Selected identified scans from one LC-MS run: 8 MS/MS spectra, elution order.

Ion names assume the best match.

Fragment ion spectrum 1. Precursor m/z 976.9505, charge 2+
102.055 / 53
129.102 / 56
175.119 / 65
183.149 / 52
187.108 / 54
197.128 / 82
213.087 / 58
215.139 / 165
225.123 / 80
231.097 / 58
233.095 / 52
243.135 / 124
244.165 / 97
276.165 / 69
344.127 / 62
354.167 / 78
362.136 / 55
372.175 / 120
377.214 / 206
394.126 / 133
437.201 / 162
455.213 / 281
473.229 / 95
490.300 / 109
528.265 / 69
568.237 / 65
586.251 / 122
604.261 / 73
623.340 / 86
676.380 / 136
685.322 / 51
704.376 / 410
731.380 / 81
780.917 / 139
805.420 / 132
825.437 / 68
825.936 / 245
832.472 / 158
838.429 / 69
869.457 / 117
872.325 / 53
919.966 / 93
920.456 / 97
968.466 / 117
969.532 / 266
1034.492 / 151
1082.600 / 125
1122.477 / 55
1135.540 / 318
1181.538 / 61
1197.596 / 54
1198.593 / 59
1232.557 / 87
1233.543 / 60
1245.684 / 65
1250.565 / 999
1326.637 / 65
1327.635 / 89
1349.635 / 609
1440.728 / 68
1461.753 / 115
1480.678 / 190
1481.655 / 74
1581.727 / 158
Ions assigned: 175.119: y1; 276.165: y2; 377.214: y3; 490.300: y4; 676.380: y5; 805.420: y6; 920.456: y7; 1034.492: y8; 1135.540: y9; 1250.565: y10; 1349.635: y11; 1480.678: y12; 1581.727: y13; 243.135: b2; 372.175: b3; 473.229: b4; 604.261: b5; 1232.557: y10-H2O; 1233.543: y10-NH3; 225.123: b2-H2O; 354.167: b3-H2O; 455.213: b4-H2O; 586.251: b5-H2O; 685.322: b6-H2O; 102.055: a1; 215.139: a2; 213.087: int(ET-H2O); 231.097: int(ET); 233.095: int(TM); 344.127: int(ETM-H2O); 362.136: int(ETM)
Candidate: ELETMVDTNDEWITTR
Estimated probability: 0.99
Cleavages seen: 14 of 15
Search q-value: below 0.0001
Order not shown by the fragments: E1-L2

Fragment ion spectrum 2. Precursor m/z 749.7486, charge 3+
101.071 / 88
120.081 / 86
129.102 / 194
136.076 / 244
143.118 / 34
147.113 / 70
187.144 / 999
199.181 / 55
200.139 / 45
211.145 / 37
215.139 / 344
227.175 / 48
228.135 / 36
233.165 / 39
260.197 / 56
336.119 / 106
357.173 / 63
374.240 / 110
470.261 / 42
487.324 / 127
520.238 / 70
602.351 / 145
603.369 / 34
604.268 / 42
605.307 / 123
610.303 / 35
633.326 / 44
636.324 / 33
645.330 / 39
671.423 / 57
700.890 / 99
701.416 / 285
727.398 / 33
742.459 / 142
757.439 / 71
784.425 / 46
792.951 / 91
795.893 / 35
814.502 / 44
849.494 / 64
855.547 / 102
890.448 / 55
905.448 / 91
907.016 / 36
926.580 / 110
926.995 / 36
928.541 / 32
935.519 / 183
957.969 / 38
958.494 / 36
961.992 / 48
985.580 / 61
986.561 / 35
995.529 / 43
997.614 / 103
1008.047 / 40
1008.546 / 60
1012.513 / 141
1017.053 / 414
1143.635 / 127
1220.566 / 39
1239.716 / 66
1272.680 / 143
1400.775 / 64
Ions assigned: 147.113: y1; 260.197: y2; 374.240: y3; 487.324: y4; 602.351: y5; 701.416: y6; 814.502: y7; 928.541: y8; 1143.635: y11; 1272.680: y12; 1400.775: y13; 700.890: y13^2; 757.439: y14^2; 792.951: y15^2; 849.494: y16^2; 907.016: y17^2; 935.519: y18^2; 1017.053: y19^2; 215.139: b2; 129.102: y1-H2O; 1008.047: y19-H2O^2; 645.330: b6-H2O; 187.144: a2; 200.139: int(NI-CO); 228.135: int(NI); 336.119: int(YGD); 136.076: Y immonium; 1008.546: y19-H2O^2 isotope
Candidate: TLYGDLALKEGTGNIVDINLK
Estimated probability: 0.99
Cleavages seen: 17 of 20
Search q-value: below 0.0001
Order not shown by the fragments: T1-L2, G11-G13
Likely also present: IFGGQAAIAGNILVR, 2+, precursor 750.44. Ions: 671.423: y6; 742.459: y7; 855.547: y8; 926.580: y9; 997.614: y10; 1239.716: y13

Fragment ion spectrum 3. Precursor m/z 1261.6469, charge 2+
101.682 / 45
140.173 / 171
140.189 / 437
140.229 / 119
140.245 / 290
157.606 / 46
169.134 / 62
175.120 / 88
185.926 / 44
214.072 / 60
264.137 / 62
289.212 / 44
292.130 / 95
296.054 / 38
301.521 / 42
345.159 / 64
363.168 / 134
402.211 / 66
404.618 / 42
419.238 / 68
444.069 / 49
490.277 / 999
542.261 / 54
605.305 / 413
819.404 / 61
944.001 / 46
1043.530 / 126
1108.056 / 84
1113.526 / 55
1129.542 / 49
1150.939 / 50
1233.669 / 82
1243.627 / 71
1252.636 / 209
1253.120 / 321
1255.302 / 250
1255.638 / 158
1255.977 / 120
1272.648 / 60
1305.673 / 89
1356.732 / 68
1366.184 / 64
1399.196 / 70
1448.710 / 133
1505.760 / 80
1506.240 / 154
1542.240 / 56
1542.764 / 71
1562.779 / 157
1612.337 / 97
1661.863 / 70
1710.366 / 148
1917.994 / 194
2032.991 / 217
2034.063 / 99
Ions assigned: 175.120: y1; 419.238: y3; 490.277: y4; 605.305: y5; 819.404: y7; 1305.673: y11; 1917.994: b18; 2032.991: b19; 402.211: y3-NH3; 1043.530: b20-H2O^2; 1252.636: precursor-H2O^2; 1253.120: precursor-NH3^2; 292.130: int(FGS)
Candidate: IRGFGSVNGSQNPLYIVDDAPFR
Estimated probability: 0.90
Cleavages seen: 6 of 22
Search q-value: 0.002
Order not shown by the fragments: I1-N12, P13-I16, V17-D18, P21-F22

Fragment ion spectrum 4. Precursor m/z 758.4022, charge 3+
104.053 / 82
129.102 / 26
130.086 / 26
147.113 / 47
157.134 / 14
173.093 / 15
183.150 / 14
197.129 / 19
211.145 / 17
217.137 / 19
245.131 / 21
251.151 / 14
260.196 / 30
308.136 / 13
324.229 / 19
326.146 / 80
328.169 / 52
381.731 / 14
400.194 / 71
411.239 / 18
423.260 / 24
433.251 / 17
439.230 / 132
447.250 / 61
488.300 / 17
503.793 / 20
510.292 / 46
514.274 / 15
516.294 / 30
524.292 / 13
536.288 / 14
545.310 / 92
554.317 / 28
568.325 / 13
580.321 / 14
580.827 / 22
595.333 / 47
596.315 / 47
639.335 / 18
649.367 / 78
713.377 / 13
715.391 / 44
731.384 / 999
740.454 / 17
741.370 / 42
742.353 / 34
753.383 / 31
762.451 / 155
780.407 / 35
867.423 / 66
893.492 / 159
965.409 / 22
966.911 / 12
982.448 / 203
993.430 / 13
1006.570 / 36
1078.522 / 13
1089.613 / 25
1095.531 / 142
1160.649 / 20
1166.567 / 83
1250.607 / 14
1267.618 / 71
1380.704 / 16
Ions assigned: 147.113: y1; 260.196: y2; 423.260: y3; 510.292: y4; 639.335: y5; 753.383: y6; 867.423: y7; 982.448: y8; 1095.531: y9; 1166.567: y10; 1267.618: y11; 1380.704: y12; 326.146: b3; 439.230: b4; 536.288: b5; 649.367: b6; 762.451: b7; 381.731: b7^2; 893.492: b8; 447.250: b8^2; 1006.570: b9; 503.793: b9^2; 554.317: b10^2; 129.102: y1-H2O; 130.086: y1-NH3; 308.136: b3-H2O; 1089.613: b10-H2O; 545.310: b10-H2O^2; 1160.649: b11-H2O; 580.827: b11-H2O^2; 173.093: int(TA); 183.150: int(IP-CO); 211.145: int(IP); 217.137: int(IM-CO); 245.131: int(IM); 251.151: int(HI); 324.229: int(IPI); 104.053: M immonium
Candidate: TSHIPIIMLTALDNNESYIK
Estimated probability: 0.99
Cleavages seen: 17 of 19
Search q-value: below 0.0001
Order not shown by the fragments: T1-H3

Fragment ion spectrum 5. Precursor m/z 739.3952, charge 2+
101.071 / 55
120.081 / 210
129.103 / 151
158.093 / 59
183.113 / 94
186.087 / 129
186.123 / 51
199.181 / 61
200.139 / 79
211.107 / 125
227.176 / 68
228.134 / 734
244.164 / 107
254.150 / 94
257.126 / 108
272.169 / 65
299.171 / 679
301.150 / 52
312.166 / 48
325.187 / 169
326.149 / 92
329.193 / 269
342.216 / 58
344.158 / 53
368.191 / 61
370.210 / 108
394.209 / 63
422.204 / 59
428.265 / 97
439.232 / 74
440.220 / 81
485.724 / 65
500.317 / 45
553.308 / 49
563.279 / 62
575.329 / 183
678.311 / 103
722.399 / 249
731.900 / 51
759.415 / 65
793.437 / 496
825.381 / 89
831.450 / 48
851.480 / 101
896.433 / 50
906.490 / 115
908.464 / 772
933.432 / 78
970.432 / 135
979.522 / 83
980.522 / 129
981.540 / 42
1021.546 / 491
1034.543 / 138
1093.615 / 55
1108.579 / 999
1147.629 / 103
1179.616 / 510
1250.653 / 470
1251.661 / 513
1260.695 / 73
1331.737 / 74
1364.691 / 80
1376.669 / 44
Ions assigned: 272.169: y2; 329.193: y3; 428.265: y4; 575.329: y5; 722.399: y6; 793.437: y7; 908.464: y8; 1021.546: y9; 1108.579: y10; 1179.616: y11; 1250.653: y12; 1364.691: y13; 228.134: b2; 299.171: b3; 370.210: b4; 158.093: y1-NH3; 312.166: y3-NH3; 211.107: b2-NH3; 439.232: b5-H2O; 200.139: a2; 342.216: a4; 186.087: int(NA); 254.150: int(VGP); 257.126: int(NAA); 344.158: int(NAAS); 120.081: F immonium; 1251.661: y12 isotope
Candidate: INAASLDAFFVGPR
Estimated probability: 0.99
Cleavages seen: 12 of 13
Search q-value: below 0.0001
Order not shown by the fragments: P13-R14

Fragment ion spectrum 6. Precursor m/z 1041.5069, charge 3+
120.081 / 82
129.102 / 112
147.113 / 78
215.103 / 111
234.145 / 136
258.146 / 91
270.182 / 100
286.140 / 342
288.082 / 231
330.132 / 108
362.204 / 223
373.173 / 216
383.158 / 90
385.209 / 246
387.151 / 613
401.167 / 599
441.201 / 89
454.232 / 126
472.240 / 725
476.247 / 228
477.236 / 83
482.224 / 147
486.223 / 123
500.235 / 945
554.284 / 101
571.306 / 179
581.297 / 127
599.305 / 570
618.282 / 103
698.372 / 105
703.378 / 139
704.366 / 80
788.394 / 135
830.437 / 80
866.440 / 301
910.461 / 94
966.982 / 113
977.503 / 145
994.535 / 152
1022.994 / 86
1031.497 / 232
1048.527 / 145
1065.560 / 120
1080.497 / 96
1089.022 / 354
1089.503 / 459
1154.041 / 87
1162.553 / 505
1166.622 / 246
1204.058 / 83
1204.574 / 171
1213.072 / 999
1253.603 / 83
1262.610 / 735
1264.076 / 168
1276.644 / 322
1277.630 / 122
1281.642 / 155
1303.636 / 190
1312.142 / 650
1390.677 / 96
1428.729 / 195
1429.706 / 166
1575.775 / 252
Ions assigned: 147.113: y1; 234.145: y2; 362.204: y4; 476.247: y5; 703.378: y7; 866.440: y8; 994.535: y9; 1065.560: y10; 1166.622: y11; 1281.642: y12; 1428.729: y13; 1575.775: y14; 788.394: y14^2; 966.982: y18^2; 1031.497: y19^2; 1089.022: y20^2; 1162.553: y21^2; 1213.072: y22^2; 1262.610: y23^2; 1312.142: y24^2; 215.103: b2; 330.132: b3; 387.151: b4; 500.235: b5; 599.305: b6; 698.372: b7; 129.102: y1-H2O; 977.503: y9-NH3; 1022.994: y19-NH3^2; 1080.497: y20-NH3^2; 1154.041: y21-NH3^2; 1204.058: y22-H2O^2; 1204.574: y22-NH3^2; 1253.603: y23-H2O^2; 1303.636: y24-NH3^2; 482.224: b5-H2O; 581.297: b6-H2O; 472.240: a5; 571.306: a6; 270.182: int(GIV); 286.140: int(DGI); 288.082: int(DDG); 385.209: int(DGIV); 401.167: int(DDGI); 120.081: F immonium
Candidate: VDDGIVVTFDENSGVFFDTAKYNINGASK
Estimated probability: 0.99
Cleavages seen: 22 of 28
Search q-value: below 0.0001
Order not shown by the fragments: V1-D2, N12-V15, N23-I24, G26-A27

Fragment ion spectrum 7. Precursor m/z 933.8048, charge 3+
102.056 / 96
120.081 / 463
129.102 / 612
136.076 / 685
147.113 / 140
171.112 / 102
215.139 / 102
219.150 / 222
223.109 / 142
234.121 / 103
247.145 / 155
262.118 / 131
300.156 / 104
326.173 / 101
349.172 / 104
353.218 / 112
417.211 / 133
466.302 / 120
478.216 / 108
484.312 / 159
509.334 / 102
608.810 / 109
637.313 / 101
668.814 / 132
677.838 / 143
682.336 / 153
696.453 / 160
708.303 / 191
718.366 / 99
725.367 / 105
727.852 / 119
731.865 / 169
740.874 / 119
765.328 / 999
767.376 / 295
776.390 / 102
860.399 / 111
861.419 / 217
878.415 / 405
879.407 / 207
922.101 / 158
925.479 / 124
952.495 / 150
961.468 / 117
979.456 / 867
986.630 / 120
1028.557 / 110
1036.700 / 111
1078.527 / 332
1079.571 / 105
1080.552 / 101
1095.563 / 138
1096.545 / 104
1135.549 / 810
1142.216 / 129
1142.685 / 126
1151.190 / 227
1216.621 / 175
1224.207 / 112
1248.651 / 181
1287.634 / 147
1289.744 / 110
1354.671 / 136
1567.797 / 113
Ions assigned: 147.113: y1; 349.172: y3; 478.216: y4; 708.303: y6; 765.328: y7; 878.415: y8; 979.456: y9; 1078.527: y10; 1135.549: y11; 247.145: b2; 1216.621: b10; 608.810: b10^2; 740.874: b12^2; 776.390: b13^2; 129.102: y1-H2O; 860.399: y8-H2O; 731.865: b12-H2O^2; 767.376: b13-H2O^2; 952.495: b17-H2O^2; 219.150: a2; 171.112: int(LG); 215.139: int(TI); 102.056: E immonium; 120.081: F immonium; 136.076: Y immonium
Candidate: VFENEEIKNIYTALGVTIGTEEDSK
Estimated probability: 0.99
Cleavages seen: 13 of 24
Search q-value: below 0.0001
Order not shown by the fragments: V1-F2, E3-I10, Y11-T12, T20-E21, D23-S24

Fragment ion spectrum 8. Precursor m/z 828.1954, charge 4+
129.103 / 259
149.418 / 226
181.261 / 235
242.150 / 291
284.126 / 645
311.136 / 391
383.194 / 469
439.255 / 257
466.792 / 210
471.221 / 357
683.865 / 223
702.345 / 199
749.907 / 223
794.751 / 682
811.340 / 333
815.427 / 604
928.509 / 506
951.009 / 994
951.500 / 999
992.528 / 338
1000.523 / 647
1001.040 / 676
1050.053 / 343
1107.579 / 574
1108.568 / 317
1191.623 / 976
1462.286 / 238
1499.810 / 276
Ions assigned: 749.907: y12^2; 951.009: y16^2; 1000.523: y17^2; 1050.053: y18^2; 1107.579: y19^2; 1191.623: y21^2; 794.751: y21^3; 242.150: b2; 702.345: b6; 815.427: b7; 928.509: b8; 129.103: y1-H2O; 284.126: int(PAD); 383.194: int(PADV); 439.255: int(PDLL)
Candidate: IQFTPDLLPADVVGTMIYNIKENDFSIKK
Estimated probability: 0.90
Cleavages seen: 9 of 28
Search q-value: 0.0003
Order not shown by the fragments: I1-Q2, F3-D6, P9-A10, G14-I17, Y18-K29

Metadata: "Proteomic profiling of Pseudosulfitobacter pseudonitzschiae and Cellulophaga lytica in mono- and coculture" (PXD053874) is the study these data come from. Organisms in this study: Cellulophaga lytica and Pseudosulfitobacter pseudonitzschiae. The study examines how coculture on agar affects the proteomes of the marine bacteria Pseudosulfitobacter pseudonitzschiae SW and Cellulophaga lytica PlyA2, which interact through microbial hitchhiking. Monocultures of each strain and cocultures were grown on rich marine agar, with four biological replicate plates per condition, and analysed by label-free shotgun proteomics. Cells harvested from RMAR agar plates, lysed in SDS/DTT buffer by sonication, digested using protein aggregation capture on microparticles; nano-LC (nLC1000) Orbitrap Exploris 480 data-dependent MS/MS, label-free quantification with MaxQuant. Recorded for this sample: material: cells from agar colonies; medium: RMAR agar (1.2% agar). For digestion, trypsin was used. The spectra come from Orbitrap Exploris 480, and fragmentation was by HCD.